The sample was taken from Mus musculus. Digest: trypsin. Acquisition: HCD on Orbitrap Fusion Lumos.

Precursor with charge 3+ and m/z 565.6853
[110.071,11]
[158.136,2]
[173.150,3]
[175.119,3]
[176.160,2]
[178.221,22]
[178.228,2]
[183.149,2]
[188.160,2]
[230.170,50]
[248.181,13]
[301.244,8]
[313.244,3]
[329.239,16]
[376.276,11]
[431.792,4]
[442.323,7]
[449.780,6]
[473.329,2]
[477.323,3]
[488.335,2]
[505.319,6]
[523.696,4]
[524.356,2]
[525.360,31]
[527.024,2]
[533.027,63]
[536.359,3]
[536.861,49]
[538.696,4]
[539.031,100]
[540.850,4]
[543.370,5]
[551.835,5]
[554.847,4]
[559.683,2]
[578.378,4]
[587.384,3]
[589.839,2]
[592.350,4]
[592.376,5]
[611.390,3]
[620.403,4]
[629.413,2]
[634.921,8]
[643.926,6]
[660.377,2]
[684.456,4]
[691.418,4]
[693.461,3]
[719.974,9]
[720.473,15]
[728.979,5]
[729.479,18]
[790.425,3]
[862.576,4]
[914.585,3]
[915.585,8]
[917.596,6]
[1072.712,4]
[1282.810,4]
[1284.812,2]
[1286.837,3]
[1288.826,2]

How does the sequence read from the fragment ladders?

Precursor at m/z 565.6853 and 3+, hence neutral mass 1694.034 Da.

y series | from C-terminus | start H2O + H+ (19.018):
y1 376.276: +357.258 = K(+229.16)
y2 505.319: +129.043 = E
y3 862.576: +357.257 = K(+229.16)
y5 1072.712: +210.136 = a gap that may be L/I + P (this step gives no order)
MH+ minus the last y ion: 622.33 = an unassigned stretch

The b-ion series, read from the N-terminus, with a start of 1.007 (one proton):
b1 329.239: +328.232 = V with the terminal +229.16
b2 442.323: +113.084 = L/I

b 442.323 plus y 1072.712 differs from the neutral mass plus two protons by 181.01 = T(+79.97)

The steps fix (+229.16)-VLT(+79.97)<gap 210.136>K(+229.16)EK(+229.16), where a mass stands for residues that they leave open. L is written for L/I.

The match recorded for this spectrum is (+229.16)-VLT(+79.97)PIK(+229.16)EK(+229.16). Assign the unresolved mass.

Gap 210.136 -> PI (210.137)
The whole peptide comes to 1694.035 Da, against 1694.034 measured.

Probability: 99%
Labelled peaks: whole tag at 230.170; a1 at 301.244; b1 at 329.239; y1 at 376.276; y3++ at 431.792; b2 at 442.323; y4++ at 488.335; y2 at 505.319; b3-H3PO4 at 525.360; prec-H3PO4+++ at 533.027; y5++ at 536.861; prec-H2O+++ at 559.683; y6-H3PO4++ at 578.378; y7-H3PO4++ at 634.921; y3 at 862.576; y5 at 1072.712